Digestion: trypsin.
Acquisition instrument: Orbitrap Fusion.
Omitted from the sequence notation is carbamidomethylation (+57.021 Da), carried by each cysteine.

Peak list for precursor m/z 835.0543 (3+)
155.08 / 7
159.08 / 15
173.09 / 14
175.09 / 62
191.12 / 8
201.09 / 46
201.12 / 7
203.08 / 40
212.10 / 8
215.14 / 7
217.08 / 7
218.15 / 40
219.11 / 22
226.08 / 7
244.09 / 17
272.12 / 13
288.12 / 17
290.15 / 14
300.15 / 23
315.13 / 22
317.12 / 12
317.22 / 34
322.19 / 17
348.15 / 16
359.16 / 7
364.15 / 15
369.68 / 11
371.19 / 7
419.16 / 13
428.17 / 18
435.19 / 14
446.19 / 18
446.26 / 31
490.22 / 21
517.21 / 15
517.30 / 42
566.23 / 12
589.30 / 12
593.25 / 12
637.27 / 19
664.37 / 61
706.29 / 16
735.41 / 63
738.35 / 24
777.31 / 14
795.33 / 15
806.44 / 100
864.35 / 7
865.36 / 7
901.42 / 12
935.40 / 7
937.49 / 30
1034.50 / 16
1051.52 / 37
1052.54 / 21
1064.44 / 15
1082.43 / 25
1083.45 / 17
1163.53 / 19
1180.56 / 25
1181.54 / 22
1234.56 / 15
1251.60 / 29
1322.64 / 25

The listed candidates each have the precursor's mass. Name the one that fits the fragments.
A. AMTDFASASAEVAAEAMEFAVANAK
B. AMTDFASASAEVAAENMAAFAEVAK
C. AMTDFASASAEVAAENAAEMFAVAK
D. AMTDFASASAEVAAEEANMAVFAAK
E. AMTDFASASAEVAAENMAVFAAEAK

B fits best.

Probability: 0.99
Explained peaks:
y8	806.44
y7	735.41
a2	175.09
y6	664.37
int AE	201.09
y5	517.30
b2	203.08
y2	218.15
y10	1051.52
y3	317.22
y4	446.26
y9	937.49
y12	1251.60
y11	1180.56
y13	1322.64
int AEV	300.15
int FA	219.11
int AEN	315.13
y11-NH3	1163.53
b6	637.27
int SAE	288.12
int EN	244.09
y10-NH3	1034.50
b7-H2O	706.29
int FAE	348.15
int AS	159.08
b11-H2O	1064.44
int TDF	364.15
b8	795.33
int AE-CO	173.09
int AAF	290.15
int TDFA	435.19
b4	419.16
int AAE	272.12
b5	566.23
int FA-CO	191.12
b9-H2O isotope	865.36
int EN-H2O	226.08
int TD	217.08
b10-H2O	935.40
int AEVA	371.19
int ASAE	359.16
y2-NH3	201.12
b9-H2O	864.35